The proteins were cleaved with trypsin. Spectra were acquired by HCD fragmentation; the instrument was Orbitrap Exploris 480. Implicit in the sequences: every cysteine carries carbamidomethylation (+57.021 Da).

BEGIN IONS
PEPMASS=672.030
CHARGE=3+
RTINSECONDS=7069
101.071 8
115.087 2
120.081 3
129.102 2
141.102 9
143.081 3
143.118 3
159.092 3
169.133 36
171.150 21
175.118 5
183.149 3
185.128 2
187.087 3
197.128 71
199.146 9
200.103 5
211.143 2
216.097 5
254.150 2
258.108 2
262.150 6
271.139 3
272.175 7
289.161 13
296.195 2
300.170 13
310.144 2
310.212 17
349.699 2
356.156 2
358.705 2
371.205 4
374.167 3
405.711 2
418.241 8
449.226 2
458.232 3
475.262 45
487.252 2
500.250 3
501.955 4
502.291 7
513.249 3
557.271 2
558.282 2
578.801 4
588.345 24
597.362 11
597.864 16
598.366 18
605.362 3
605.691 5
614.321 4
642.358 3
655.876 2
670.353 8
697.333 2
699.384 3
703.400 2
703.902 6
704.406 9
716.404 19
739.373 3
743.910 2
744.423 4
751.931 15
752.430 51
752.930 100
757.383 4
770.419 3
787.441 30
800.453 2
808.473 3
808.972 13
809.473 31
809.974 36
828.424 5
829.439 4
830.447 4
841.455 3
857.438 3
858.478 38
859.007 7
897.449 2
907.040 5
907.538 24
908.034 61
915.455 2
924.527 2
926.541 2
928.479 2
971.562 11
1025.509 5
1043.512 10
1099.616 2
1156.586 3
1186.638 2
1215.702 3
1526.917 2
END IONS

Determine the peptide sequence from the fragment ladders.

The precursor at m/z 672.030, charge 3+, has a neutral mass of 2013.068 Da.

y series (read from the C-terminus; start 19.018, water plus a proton):
y1 175.118: +156.100 = R
y2 262.150: +87.032 = S
y 418.241: +156.091 = a gap consistent with R, or G + V
y 475.262: +57.021 = G
y 588.345: +113.083 = L/I
y 716.404: +128.059 = Q
y 787.441: +71.037 = A
y 858.478: +71.037 = A
y 971.562: +113.084 = L/I
y 1099.616: +128.054 = Q
Gap from the last y ion to MH+: 914.46 = an unassigned stretch

Here is the b series, read from the N-terminus and starting from a proton (1.007):
b2 300.170: +299.163 = a gap consistent with L/I + W
b3 371.205: +71.035 = A
b4 500.250: +129.045 = E
b5 557.271: +57.021 = G
b6 670.353: +113.082 = L/I
b7 757.383: +87.030 = S
b8 828.424: +71.041 = A
b9 915.455: +87.031 = S
b10 1043.512: +128.057 = Q
b11 1156.586: +113.074 = L/I

Reading, N- to C-terminus: [gap 299.163]AEGLSASQLAAQLG[gap 156.091]SR (unresolved stretches are given as masses). Any L could be I.

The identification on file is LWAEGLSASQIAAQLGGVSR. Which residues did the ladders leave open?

- LW: calculated 299.163, observed 299.163
- GV: calculated 156.090, observed 156.091
Total: 2013.064 Da calculated, 2013.068 Da from the precursor.

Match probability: 0.99
Peak annotations: 175.118 = y(1); 262.150 = y(2); 418.241 = y(4); 475.262 = y(5); 588.345 = y(6); 716.404 = y(7); 358.705 = y(7)²⁺; 787.441 = y(8); 858.478 = y(9); 971.562 = y(10); 1099.616 = y(11); 300.170 = b(2); 371.205 = b(3); 500.250 = b(4); 557.271 = b(5); 670.353 = b(6); 757.383 = b(7); 828.424 = b(8); 915.455 = b(9); 1043.512 = b(10); 1156.586 = b(11); 458.232 = y(5)-NH3; 699.384 = y(7)-NH3; 349.699 = y(7)-H2O²⁺; 770.419 = y(8)-NH3; 841.455 = y(9)-NH3; 739.373 = b(7)-H2O; 897.449 = b(9)-H2O; 1025.509 = b(10)-H2O; 272.175 = a(2); 642.358 = a(6); 258.108 = int. AEG; 271.139 = int. AAQ; 374.167 = int. SASQ; 101.071 = imm. Q; 159.092 = imm. W